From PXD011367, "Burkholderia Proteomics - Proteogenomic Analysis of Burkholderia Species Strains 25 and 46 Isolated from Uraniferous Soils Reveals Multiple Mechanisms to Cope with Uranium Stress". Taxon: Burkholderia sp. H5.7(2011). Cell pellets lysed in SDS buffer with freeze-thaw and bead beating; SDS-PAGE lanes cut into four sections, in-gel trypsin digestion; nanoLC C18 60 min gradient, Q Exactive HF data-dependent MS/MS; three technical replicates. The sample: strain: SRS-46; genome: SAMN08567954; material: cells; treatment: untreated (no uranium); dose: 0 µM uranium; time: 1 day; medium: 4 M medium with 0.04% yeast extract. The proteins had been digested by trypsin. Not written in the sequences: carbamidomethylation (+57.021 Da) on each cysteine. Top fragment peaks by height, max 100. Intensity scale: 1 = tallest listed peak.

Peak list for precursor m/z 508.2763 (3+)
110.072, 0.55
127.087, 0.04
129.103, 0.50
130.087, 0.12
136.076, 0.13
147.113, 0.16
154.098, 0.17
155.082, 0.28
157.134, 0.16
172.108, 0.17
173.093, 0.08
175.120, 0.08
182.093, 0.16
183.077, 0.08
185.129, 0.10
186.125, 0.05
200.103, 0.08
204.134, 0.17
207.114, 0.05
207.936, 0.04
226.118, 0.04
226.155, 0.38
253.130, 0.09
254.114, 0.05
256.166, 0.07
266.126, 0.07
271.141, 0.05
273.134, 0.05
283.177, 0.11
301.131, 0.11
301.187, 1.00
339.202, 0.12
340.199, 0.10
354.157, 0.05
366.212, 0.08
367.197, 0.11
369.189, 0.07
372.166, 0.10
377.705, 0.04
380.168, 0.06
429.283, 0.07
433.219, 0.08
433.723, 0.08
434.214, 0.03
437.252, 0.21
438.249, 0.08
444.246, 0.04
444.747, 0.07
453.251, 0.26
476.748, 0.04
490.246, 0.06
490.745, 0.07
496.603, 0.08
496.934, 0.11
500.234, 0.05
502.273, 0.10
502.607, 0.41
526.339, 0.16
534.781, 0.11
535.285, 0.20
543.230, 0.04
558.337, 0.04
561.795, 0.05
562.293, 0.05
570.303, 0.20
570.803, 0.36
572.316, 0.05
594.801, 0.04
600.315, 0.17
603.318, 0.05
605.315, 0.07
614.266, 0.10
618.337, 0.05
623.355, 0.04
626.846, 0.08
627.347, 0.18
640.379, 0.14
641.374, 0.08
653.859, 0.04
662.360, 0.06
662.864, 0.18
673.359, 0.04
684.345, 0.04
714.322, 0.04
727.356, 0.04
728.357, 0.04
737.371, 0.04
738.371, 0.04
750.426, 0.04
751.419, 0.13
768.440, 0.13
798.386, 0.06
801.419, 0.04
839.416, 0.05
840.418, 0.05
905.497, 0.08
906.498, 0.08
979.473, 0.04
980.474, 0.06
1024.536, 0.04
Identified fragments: 147.113 (y1); 204.134 (y2); 301.187 (y3); 429.283 (y4); 526.339 (y5); 640.379 (y6); 768.440 (y7); 905.497 (y8); 453.251 (y8²⁺); 534.781 (y9²⁺); 570.303 (y10²⁺); 626.846 (y11²⁺); 662.360 (y12²⁺); 200.103 (b2); 271.141 (b3); 129.103 (y1-H2O); 130.087 (y1-NH3); 186.125 (y2-H2O); 283.177 (y3-H2O); 623.355 (y6-NH3); 751.419 (y7-NH3); 561.795 (y10-NH3²⁺); 618.337 (y11-NH3²⁺); 653.859 (y12-NH3²⁺); 182.093 (b2-H2O); 183.077 (b2-NH3); 253.130 (b3-H2O); 254.114 (b3-NH3); 366.212 (b4-H2O); 367.197 (b4-NH3); 437.252 (b5-H2O); 600.315 (b6-H2O); 737.371 (b7-H2O); 369.189 (b7-H2O²⁺); 433.219 (b8-H2O²⁺); 979.473 (b9-H2O); 490.246 (b9-H2O²⁺); 172.108 (a2); 502.273 (prec-H2O³⁺); 502.607 (prec-NH3³⁺); 127.087 (internal PG-CO); 155.082 (internal PG); 157.134 (internal AL-CO); 185.129 (internal AL); 226.155 (internal PK); 256.166 (internal AAL); 266.126 (internal HQ); 273.134 (internal YH-CO); 301.131 (internal YH); 340.199 (internal NPK); 372.166 (internal AYH); 380.168 (internal HQN); 543.230 (internal YHQN); 110.072 (immonium H); 136.076 (immonium Y); 433.723 (b8-H2O²⁺ iso1); 562.293 (y10-NH3²⁺ iso1); 906.498 (y8 iso1)
Peptide candidates:
#1 QAALAYHQNPKPGK [very high, 99%]
Error: +1.2 ppm
Matched intensity: 72%
Backbone bonds with an ion: 12 of 13
Neutral mass: 1521.807 Da